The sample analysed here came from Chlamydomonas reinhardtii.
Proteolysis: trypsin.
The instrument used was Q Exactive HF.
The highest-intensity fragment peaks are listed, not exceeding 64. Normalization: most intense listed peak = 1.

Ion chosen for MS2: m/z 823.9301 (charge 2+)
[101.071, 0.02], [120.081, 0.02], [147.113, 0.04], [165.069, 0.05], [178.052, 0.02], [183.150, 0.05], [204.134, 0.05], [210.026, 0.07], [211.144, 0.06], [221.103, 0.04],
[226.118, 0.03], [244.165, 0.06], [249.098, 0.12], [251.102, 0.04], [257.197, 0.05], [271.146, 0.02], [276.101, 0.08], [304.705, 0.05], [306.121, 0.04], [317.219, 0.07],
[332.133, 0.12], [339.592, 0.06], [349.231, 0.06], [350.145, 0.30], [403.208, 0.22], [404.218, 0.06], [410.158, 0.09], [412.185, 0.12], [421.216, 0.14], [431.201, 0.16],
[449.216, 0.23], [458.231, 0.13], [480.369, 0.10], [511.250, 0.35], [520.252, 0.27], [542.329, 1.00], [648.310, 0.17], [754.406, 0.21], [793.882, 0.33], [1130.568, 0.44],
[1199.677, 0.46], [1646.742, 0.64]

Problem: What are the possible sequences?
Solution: [-17.0265]-QHTVAGASLEQPGALGK
Probability: 99%

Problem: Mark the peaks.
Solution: [(101.071, "imm. Q"), (147.113, "y(1)"), (204.134, "y(2)"), (221.103, "a(2)"), (226.118, "int PGA"), (249.098, "b(2)"), (317.219, "y(3)"), (332.133, "b(3)-18"), (350.145, "b(3)"), (412.185, "int EQPG"), (421.216, "a(4)"), (431.201, "b(4)-18"), (449.216, "b(4)"), (520.252, "b(5)"), (542.329, "y(6)"), (648.310, "b(7)")]

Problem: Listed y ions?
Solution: y1, y2, y3 and y6.